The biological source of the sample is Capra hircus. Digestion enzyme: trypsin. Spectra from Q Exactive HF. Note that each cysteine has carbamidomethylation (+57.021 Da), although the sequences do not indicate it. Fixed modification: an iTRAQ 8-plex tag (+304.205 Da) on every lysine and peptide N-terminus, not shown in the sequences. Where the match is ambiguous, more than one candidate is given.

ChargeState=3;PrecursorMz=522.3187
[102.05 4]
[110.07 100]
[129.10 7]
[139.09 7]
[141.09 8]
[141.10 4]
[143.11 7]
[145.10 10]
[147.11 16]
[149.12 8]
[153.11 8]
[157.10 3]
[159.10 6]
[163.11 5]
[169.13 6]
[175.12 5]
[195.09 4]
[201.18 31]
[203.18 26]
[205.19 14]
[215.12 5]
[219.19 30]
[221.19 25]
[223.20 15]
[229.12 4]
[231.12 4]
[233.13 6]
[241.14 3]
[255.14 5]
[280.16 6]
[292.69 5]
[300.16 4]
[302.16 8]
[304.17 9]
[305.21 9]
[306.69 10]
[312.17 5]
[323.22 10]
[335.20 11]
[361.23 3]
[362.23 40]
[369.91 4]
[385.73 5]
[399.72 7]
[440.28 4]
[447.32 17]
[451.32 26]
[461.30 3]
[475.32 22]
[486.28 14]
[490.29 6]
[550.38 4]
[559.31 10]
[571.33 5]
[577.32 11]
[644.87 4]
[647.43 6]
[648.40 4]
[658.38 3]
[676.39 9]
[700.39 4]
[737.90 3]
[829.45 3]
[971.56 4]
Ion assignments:
y2 +VK	550.38
y3 +P	647.43
b1 +G	362.23
b2 +Q	490.29
b3 +S	577.32
b4 +V	676.39
b3-H2O	559.31
b4-H2O	658.38
imm E	102.05
whole tag	305.21
Assignment: GQSVLEPVK [very strong]
Calculated monoisotopic mass: 1563.9446 Da
Bonds covered: 6 of 8
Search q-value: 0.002
Precursor neutral mass: 1563.934 Da